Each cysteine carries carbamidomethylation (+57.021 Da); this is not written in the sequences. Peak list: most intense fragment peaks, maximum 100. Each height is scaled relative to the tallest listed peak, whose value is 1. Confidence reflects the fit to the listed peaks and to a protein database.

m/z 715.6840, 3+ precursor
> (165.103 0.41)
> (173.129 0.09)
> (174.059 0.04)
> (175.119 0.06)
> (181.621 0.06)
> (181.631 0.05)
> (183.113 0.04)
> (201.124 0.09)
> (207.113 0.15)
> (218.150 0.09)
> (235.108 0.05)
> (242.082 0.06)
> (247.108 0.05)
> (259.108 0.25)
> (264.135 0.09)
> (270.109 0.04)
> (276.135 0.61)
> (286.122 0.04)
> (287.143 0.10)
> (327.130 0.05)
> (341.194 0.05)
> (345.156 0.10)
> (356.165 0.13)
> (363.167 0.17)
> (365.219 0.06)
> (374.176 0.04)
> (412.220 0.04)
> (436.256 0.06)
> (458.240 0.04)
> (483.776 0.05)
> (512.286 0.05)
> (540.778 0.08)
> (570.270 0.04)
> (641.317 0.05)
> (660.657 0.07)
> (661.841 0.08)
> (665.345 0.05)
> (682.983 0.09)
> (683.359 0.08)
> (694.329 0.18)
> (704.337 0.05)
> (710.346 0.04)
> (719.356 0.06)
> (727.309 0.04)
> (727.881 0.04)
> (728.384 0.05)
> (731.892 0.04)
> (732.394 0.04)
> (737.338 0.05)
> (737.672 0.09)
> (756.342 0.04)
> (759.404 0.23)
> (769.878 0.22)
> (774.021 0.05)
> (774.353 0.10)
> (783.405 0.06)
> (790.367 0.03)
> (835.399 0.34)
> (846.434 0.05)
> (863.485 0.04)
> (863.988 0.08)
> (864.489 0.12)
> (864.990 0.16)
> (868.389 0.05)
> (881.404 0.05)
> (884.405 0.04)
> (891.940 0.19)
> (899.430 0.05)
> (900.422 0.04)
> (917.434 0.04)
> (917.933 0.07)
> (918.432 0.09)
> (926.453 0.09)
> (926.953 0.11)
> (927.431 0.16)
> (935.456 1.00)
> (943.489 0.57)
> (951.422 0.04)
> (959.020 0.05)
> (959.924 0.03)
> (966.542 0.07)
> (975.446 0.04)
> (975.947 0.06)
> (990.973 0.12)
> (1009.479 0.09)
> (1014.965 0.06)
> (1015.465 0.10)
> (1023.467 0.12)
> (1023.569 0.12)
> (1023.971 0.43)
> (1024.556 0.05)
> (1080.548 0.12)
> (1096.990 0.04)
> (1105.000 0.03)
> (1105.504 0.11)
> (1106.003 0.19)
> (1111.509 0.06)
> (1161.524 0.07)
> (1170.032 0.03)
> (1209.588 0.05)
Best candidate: FQSLMTDLEHPSPPEAFAK [99%]
Molecular formula: C97H145N23O30S | Calculated mass: 2144.0248 Da | Error: +2.5 ppm | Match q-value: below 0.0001 | Protein: Centromere/kinetochore protein zw10 homolog (Zw10, G3ILM5) | Neutral mass: 2144.030 Da | Residues the ladder does not order: F1-Q2, P13-E15, A18-K19
Interpreted peaks: 183.113 = y3^2, 201.124 = y2-NH3, 218.150 = y2, 259.108 = b2-NH3, 276.135 = b2, 345.156 = b3-H2O, 363.167 = b3, 365.219 = y3, 436.256 = y4, 458.240 = b4-H2O, 540.778 = y10^2, 661.841 = y12^2, 710.346 = y13-H2O^2, 719.356 = y13^2, 759.404 = y7, 769.878 = y14^2, 835.399 = y15^2, 846.434 = y8, 891.940 = y16^2, 918.432 = b8-H2O, 935.456 = y17^2, 943.489 = y9, 1080.548 = y10, 1209.588 = y11

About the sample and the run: Sample source (organism): Cricetulus griseus. Experimental condition: strain: CHO-K1GS (non-antibody producing); material: cell pellet; medium: CD FortiCHO with 4 mM L-glutamine; treatment: cycloheximide before harvest; dose: 100 µg/ml for 5 min; time: 96 h (exponential phase). Protease for the digest: trypsin. The fragmentation method was HCD, and the measurements were made on Orbitrap Eclipse.